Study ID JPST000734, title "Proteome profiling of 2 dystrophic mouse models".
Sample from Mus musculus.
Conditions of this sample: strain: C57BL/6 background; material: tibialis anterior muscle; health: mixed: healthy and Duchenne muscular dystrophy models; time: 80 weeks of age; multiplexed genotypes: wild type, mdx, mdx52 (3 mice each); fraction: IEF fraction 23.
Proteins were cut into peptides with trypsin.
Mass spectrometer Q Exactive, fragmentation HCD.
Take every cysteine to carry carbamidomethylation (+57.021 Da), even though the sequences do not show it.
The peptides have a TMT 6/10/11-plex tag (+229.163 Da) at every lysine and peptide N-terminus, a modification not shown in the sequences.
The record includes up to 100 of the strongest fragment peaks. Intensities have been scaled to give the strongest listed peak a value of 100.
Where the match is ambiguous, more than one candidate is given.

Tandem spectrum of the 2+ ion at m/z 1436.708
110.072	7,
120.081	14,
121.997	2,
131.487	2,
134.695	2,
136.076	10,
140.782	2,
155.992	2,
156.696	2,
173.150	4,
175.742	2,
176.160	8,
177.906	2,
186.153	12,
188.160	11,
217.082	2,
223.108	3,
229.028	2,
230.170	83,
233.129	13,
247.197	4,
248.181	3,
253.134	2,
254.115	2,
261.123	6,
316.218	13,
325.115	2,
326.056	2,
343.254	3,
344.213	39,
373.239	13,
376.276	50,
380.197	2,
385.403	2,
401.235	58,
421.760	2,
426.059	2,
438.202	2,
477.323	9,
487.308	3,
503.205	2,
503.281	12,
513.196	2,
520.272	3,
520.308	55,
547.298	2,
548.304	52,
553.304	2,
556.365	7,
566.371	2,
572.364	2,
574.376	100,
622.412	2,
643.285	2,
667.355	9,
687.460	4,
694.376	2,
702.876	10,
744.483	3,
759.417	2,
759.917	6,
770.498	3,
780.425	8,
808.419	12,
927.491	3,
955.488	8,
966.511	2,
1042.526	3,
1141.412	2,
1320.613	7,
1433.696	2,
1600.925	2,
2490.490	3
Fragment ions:
mz,ion
120.081,F immonium
136.076,Y immonium
217.082,int. DT
230.170,tag ion
233.129,int. PY-CO
261.123,int. PY
316.218,a1
344.213,b1
373.239,a2
376.276,y1
401.235,b2
477.323,y2
513.196,int. FSYD
520.308,a3
548.304,b3
556.365,y3-H2O
574.376,y3
687.460,y4
770.498,y5-CH4SO
780.425,a5
808.419,b5
927.491,a6
955.488,b6
1042.526,b7
1320.613,b9
1433.696,b10
ID: NGFPYFSYDLGSGDTSTM[Oxidation]IPTK, firm, 99%
Modified residues: oxidation on M18
Elemental formula: C124[13C]8H196N26[15N]2O41S
Matched intensity: 78%
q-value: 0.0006
Protein's organism: Mus musculus
Order not fixed by the main ion series: P4-Y5, Y8-D9, G11-M18